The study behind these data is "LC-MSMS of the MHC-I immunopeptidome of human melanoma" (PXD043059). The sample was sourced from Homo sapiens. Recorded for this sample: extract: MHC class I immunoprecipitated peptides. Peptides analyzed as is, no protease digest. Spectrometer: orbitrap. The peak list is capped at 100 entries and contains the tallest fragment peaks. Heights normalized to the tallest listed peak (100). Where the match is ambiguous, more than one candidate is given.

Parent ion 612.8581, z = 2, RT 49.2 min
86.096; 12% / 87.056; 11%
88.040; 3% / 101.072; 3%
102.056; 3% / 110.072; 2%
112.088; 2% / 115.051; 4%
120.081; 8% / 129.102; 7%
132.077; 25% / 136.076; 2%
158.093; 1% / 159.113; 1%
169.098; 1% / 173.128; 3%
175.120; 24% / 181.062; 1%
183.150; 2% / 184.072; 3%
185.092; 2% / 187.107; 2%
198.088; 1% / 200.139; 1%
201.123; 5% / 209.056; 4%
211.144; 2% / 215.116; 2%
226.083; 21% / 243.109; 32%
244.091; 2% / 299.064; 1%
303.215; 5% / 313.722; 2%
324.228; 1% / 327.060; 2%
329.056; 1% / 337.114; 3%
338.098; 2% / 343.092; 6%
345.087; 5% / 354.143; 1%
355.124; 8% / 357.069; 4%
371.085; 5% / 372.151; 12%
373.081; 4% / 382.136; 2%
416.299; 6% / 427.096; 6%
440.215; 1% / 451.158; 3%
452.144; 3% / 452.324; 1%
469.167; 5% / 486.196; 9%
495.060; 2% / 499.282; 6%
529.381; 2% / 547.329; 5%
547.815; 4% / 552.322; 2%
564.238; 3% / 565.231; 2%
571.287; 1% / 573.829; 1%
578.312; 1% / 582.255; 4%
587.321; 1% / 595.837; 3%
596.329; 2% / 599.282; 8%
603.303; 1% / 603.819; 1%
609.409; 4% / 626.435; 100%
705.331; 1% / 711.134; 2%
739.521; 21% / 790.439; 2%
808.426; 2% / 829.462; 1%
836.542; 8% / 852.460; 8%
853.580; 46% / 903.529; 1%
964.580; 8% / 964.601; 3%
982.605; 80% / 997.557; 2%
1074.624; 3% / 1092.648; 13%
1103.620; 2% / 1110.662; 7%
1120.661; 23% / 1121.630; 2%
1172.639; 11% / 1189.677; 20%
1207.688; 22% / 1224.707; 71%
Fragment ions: {"imm. L/I": 86.096, "a1": 87.056, "imm. Q": 101.072, "imm. E": 102.056, "imm. R-17": 112.088, "y1-17": 158.093, "y1": 175.120, "LP-28 internal": 183.150, "LP internal": 211.144, "a2": 215.116, "b2-17": 226.083, "b2": 243.109, "EN internal": 244.091, "y2": 303.215, "y5^2": 313.722, "LPI internal": 324.228, "b3-18": 354.143, "b3-17": 355.124, "b3": 372.151, "y3": 416.299, "PILK internal": 452.324, "b4-17": 469.167, "b4": 486.196, "y4": 529.381, "y9-17^2": 547.329, "a5": 571.287, "b5-17": 582.255, "b5": 599.282, "y5-17": 609.409, "y5": 626.435, "y6": 739.521, "y7-17": 836.542, "y8-18": 964.601, "y8": 982.605, "y9-18": 1092.648, "y9": 1110.662, "parent": 1224.707}
Likeliest peptide: NQENLPILKR (confidence 99%)
Error: +2.5 ppm | Explained intensity: 61% | Cleavages seen: 9 of 9 | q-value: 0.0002 | Protein: Sodium/potassium-transporting ATPase subunit alpha-1 (ATP1A1, P05023) | Taxon: Homo sapiens | Stretches of unproven order: none